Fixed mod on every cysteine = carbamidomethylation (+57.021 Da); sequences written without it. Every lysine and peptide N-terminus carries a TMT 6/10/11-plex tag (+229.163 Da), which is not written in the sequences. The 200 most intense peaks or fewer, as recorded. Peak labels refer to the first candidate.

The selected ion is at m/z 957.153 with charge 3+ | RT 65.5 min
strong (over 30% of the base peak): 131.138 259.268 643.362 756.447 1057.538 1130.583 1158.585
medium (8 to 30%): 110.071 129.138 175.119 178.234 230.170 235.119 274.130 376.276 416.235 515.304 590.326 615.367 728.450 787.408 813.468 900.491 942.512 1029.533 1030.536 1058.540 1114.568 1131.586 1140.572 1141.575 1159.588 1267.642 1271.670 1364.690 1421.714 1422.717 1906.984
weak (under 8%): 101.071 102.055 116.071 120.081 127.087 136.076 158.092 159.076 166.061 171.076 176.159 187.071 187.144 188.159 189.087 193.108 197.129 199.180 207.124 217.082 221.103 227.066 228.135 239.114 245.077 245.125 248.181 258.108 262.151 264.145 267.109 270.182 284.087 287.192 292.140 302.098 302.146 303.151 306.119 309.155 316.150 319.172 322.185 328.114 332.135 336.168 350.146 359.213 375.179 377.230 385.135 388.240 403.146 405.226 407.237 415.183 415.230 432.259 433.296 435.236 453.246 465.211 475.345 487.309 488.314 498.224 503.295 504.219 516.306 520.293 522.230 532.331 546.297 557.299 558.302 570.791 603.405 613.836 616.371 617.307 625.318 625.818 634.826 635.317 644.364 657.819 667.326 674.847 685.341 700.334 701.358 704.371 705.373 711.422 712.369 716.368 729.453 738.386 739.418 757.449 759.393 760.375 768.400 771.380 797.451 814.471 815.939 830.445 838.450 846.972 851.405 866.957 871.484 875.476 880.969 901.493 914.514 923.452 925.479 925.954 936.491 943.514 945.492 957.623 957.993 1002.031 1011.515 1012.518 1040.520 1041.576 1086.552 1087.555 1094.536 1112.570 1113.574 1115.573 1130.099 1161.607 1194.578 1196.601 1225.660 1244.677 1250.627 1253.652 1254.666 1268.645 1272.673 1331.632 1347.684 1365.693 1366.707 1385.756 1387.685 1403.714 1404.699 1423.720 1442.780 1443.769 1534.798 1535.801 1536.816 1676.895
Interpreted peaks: 175.12 y_1 | 262.15 y_2 | 319.17 y_3 | 432.26 y_4 | 503.30 y_5 | 590.33 y_6 | 704.37 y_7 | 851.41 y_8 | 1194.58 y_11 | 1331.63 y_12 | 287.19 b_1 | 416.24 b_2 | 515.30 b_3 | 643.36 b_4 | 756.45 b_5 | 813.47 b_6 | 942.51 b_7 | 1057.54 b_8 | 1158.59 b_9 | 1271.67 b_10 | 838.45 b_14++ | 1140.57 b_19++ | 158.09 y_1-NH3 | 245.13 y_2-NH3 | 302.15 y_3-NH3 | 415.23 y_4-NH3 | 787.41 y_8-CH4SO | 900.49 y_9-CH4SO | 1029.53 y_10-CH4SO | 1364.69 y_13-CH4SO | 1421.71 y_14-CH4SO | 1534.80 y_15-CH4SO | 739.42 b_5-NH3 | 925.48 b_7-NH3 | 1040.52 b_8-NH3 | 1253.65 b_10-H2O | 1267.64 b_22-NH3++ | 388.24 a_2 | 487.31 a_3 | 615.37 a_4 | 728.45 a_5 | 914.51 a_7 | 1130.58 a_9 | 159.08 internal SA | 187.07 internal GE | 189.09 internal DT-CO | 207.12 internal PH-CO | 217.08 internal DT | 221.10 internal HT-H2O | 227.07 internal ED-H2O | 228.14 internal VQ | 235.12 internal PH | 239.11 internal HT | 245.08 internal ED | 284.09 internal GED-H2O | 292.14 internal GPH | 302.10 internal GED | 336.17 internal PHT | 403.15 internal GEDT | 405.23 internal IGPH | 415.18 internal IGED | 465.21 internal PHTE | 101.07 imm Q | 102.06 imm E | 110.07 imm H | 230.17 whole tag | 129.14 reporter | 131.14 reporter | 488.31 a_3 isotope | 516.31 b_3 isotope | 616.37 a_4 isotope | 644.36 b_4 isotope | 705.37 y_7 isotope | 729.45 a_5 isotope | 757.45 b_5 isotope | 814.47 b_6 isotope | 901.49 y_9-CH4SO isotope | 943.51 b_7 isotope | 1030.54 y_10-CH4SO isotope | 1058.54 b_8 isotope | 1131.59 a_9 isotope | 1159.59 b_9 isotope | 1272.67 b_10 isotope | 1365.69 y_13-CH4SO isotope | 1366.71 y_13-CH4SO 2nd isotope | 1422.72 y_14-CH4SO isotope | 1423.72 y_14-CH4SO 2nd isotope | 1535.80 y_15-CH4SO isotope
Possible peptides:
1. GEVQIGEDTIIGPHTEIM[Oxidation]NSAIGSR - near certain
PTMs: oxidation on M18
Monoisotopic mass: 2868.4490 Da
Backbone bonds with an ion: 20 of 24
Taxon: Bacillus subtilis

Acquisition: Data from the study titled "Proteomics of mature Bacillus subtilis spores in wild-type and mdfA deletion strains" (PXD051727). Organism: Bacillus subtilis PY79. Protease for the digest: trypsin. Source instrument: Orbitrap Fusion.